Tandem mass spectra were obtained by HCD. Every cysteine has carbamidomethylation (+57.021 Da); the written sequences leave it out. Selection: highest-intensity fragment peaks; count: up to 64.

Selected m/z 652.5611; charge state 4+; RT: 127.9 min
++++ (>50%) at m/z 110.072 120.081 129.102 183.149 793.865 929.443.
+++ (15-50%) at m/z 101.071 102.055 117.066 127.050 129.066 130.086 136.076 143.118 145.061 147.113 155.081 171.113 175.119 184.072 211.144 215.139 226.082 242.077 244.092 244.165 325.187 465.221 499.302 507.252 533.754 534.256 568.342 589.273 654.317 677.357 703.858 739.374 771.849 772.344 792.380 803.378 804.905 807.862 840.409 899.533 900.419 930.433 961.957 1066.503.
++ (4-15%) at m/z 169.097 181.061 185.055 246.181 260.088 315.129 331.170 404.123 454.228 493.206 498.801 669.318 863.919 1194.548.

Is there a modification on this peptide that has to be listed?
No.

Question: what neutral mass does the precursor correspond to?
Result 2606.215 Da; calc: (m/z − 1.00728) × 4.

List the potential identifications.
GSGDSAPLNEAMAVLQHHDAVSGTSR (99%)

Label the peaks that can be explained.
y1 175.119, y5 507.252, y7 677.357, y8 792.380, y9 929.443, y9^2 465.221, y10 1066.503, y10^2 533.754, y11 1194.548, y12^2 654.317, y13^2 703.858, y14^2 739.374, y15^2 804.905, y16^2 840.409, y18^2 961.957, b2 145.061, y11-NH3^2 589.273, b2-H2O 127.050, b3-H2O 184.072, a2 117.066, internal SGD-H2O 242.077, internal SGD 260.088, internal NEA 315.129, internal PLN 325.187, internal PLNE 454.228, imm(Q) 101.071, imm(E) 102.055, imm(H) 110.072, y10^2 isotope 534.256